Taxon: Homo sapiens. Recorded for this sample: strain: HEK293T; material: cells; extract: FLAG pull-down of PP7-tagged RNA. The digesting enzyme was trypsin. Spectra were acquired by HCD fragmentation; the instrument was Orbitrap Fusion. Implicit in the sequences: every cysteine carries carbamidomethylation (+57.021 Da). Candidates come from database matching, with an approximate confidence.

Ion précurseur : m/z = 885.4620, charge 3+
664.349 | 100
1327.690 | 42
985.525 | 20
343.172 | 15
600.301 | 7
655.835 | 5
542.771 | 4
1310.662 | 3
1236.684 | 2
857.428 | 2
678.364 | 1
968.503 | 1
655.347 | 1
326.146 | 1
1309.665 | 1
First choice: unidentified